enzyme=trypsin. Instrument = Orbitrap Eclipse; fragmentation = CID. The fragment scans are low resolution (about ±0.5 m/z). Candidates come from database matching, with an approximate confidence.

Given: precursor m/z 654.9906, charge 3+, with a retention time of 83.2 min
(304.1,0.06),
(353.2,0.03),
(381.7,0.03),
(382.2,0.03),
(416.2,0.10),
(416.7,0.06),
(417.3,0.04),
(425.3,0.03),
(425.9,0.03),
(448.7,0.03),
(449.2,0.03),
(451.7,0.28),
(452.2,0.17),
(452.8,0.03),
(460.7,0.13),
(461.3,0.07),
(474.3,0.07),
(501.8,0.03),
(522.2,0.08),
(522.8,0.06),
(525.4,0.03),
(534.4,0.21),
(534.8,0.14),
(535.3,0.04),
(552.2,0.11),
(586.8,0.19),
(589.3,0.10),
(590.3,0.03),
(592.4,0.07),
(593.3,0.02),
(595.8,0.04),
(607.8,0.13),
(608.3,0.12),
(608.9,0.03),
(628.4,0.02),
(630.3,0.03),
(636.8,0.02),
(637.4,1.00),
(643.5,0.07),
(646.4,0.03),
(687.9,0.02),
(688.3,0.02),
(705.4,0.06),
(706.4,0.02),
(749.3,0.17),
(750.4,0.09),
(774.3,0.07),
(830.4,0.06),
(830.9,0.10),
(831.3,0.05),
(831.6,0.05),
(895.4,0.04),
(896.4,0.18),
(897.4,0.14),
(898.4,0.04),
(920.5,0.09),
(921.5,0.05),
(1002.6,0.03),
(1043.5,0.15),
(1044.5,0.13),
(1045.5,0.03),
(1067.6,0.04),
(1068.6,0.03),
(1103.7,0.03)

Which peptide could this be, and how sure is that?
(tmtpro)-DTALGSAFFC(cam)DGIER, 0.99

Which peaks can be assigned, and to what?
304.1 = y2; 474.3 = y4; 589.3 = y5; 749.3 = y6; 896.4 = y7; 448.7 = y7(2+); 1043.5 = y8; 522.2 = y8(2+); 592.4 = b3; 705.4 = b4; 920.5 = b7; 460.7 = b7(2+); 1067.6 = b8; 534.4 = b8(2+); 607.8 = b9(2+); 687.9 = b10(2+); 830.4 = b13(2+); 451.7 = b7-H2O(2+); 590.3 = y5 isotope; 593.3 = b3 isotope; 706.4 = b4 isotope; 750.4 = y6 isotope; 897.4 = y7 isotope; 921.5 = b7 isotope; 1068.6 = b8 isotope